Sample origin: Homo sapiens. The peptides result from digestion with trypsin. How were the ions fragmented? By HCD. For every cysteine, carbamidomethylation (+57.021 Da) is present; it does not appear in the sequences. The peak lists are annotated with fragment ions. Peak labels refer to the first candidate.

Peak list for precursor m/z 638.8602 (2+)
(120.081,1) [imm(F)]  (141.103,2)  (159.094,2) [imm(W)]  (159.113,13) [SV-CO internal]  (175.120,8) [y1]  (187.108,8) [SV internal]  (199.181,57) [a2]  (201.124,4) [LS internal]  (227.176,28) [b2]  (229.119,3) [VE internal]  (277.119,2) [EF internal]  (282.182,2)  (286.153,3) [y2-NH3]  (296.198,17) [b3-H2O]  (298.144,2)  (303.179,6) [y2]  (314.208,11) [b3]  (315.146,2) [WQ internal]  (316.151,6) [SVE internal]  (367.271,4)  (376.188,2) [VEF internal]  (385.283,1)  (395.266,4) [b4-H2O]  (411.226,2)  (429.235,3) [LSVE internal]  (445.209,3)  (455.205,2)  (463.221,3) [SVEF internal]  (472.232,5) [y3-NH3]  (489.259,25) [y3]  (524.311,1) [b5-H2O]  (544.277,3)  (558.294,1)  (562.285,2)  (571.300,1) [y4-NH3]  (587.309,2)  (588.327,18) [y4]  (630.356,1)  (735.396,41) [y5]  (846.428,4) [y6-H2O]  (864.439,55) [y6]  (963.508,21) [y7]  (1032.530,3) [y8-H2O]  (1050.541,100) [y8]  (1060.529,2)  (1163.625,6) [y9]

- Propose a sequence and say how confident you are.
  LLSVEFVWQR - almost certain, 99%